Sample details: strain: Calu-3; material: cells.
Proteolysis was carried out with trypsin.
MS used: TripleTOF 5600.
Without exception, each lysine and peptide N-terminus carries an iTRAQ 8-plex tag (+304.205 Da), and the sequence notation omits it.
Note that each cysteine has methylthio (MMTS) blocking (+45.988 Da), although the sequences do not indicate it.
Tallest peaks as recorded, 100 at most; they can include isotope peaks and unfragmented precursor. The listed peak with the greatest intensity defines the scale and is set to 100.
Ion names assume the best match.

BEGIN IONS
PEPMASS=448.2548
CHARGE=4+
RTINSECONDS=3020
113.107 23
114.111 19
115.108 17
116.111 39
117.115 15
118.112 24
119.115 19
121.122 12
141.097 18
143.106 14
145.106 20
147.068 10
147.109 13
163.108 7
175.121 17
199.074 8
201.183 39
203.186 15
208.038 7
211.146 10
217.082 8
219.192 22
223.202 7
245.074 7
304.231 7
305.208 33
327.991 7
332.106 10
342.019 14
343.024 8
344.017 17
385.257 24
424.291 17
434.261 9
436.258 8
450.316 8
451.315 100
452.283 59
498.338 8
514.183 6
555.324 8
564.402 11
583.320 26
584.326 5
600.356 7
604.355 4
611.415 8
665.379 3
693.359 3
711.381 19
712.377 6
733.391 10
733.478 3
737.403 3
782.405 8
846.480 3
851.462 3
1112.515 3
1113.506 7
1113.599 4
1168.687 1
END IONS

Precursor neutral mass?
Computed: 1788.990 Da. Method: (m/z − 1.00728) × 4.

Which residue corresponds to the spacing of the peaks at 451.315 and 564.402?
Difference 113.087, in line with leucine or isoleucine (L/I) (residue mass 113.084).

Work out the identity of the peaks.
113.107  reporter
114.111  reporter
115.108  reporter
116.111  reporter
117.115  reporter
118.112  reporter
119.115  reporter
121.122  reporter
332.106  int. SED
424.291  a1
451.315  y1
452.283  b1
555.324  a2
564.402  y2
583.320  b2
584.326  b2 isotope
604.355  y8^2
693.359  b3-H2O
711.381  b3
782.405  b4
1113.506  b7

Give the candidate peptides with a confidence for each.
FMQASEDLLK [very high]

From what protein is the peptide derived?
Nucleoside diphosphate kinase A (NME1, P15531), residues 40 to 49; number of other genes with the same peptide: 1.